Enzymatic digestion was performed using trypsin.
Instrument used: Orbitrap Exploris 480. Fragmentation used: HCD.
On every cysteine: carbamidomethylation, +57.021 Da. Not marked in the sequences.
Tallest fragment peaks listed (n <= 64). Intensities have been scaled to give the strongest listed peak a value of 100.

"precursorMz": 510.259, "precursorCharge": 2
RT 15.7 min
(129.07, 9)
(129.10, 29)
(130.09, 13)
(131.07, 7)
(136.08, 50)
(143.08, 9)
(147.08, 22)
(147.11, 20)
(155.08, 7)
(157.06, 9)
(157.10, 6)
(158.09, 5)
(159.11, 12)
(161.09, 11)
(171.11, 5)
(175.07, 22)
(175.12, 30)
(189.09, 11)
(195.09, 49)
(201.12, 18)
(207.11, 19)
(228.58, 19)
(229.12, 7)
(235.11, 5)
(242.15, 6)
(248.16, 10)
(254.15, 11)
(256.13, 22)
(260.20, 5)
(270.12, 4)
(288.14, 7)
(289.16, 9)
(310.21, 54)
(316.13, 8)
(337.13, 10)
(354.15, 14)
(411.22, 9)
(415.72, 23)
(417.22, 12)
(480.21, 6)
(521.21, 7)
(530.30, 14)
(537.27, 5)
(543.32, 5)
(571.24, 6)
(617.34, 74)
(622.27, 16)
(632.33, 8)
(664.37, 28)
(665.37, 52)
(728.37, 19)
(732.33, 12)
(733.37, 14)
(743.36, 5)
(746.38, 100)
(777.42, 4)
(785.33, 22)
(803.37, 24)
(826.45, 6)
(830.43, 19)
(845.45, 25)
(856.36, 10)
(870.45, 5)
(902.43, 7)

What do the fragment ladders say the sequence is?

The precursor ion (m/z 510.259, charge 2+) has a neutral mass of 1018.503 Da.

y ladder as read from the C-terminus, with water plus a proton (19.018) as the base:
y1 175.12: +156.10 = R
y2 289.16: +114.04 = N
y3 417.22: +128.06 = Q
y4 530.30: +113.08 = L/I
y5 617.34: +87.04 = S
y6 746.38: +129.04 = E
y7 845.45: +99.07 = V
Going from the last y ion to the whole peptide (MH+): 174.06 = tentatively S + S

The steps fix {174.06}VESLQNR, where a mass stands for residues that they leave open. Read L as L or I.

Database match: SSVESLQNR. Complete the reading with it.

- SS: calculated 174.064, observed 174.06
The whole peptide comes to 1018.504 Da, against 1018.503 measured.

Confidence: firm, 99%
Annotation: 147.08 a2, 157.06 b2-H2O, 158.09 y1-NH3, 175.07 b2, 175.12 y1, 256.13 b3-H2O, 289.16 y2, 417.22 y3, 530.30 y4, 617.34 y5, 728.37 y6-H2O, 746.38 y6, 845.45 y7